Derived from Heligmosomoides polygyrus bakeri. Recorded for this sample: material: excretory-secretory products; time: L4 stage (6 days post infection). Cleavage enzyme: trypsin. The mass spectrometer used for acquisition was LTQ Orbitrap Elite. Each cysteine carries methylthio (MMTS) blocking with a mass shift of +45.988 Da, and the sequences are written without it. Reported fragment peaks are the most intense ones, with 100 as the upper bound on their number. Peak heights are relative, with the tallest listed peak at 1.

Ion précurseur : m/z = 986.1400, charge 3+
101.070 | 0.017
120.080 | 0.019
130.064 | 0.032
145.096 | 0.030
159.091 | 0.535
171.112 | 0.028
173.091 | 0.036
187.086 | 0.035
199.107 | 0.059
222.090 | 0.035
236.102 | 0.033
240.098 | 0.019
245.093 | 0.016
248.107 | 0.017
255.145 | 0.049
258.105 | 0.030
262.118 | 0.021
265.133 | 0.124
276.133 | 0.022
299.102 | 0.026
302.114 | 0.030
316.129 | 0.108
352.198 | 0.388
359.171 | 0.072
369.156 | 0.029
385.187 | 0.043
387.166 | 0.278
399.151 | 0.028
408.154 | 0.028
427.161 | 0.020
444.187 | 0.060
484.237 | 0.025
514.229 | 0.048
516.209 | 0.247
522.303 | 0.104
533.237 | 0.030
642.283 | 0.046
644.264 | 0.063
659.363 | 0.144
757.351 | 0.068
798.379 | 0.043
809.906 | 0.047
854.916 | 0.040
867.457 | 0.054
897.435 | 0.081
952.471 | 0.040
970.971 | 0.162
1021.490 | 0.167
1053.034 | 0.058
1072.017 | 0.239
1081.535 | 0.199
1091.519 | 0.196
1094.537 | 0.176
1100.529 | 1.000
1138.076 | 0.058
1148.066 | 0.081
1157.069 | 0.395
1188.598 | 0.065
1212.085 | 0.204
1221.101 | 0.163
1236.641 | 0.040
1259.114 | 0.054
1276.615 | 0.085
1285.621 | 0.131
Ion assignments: 1100.53 y20²⁺, 159.09 imm. W, 1157.07 y21²⁺, 352.20 y3, 387.17 b3, 516.21 b4, 1072.02 y19²⁺, 1212.09 y22-H2O²⁺, 1091.52 y20-H2O²⁺, 1021.49 y18²⁺, 1221.10 y22²⁺, 970.97 y17²⁺, 659.36 y6, 1285.62 y23²⁺, 316.13 WE internal, 522.30 y5, 1276.62 y23-H2O²⁺, 897.44 y16²⁺, 1148.07 y21-H2O²⁺, 359.17 a3, 757.35 b6, 644.26 b5, 444.19 WEQ internal, 867.46 y8, 255.15 y2, 173.09 a2, 369.16 b3-H2O, 171.11 LG internal, 262.12 FN internal, 120.08 imm. F, 101.07 imm. Q
Call: [Formyl]-TAWEQLGTTFNDEAQQQLAHHGLPHV (0.60); else T[Formyl]AWEQLGTTFNDEAQQQLAHHGLPHV (0.15)
Neutral mass: 2955.398 Da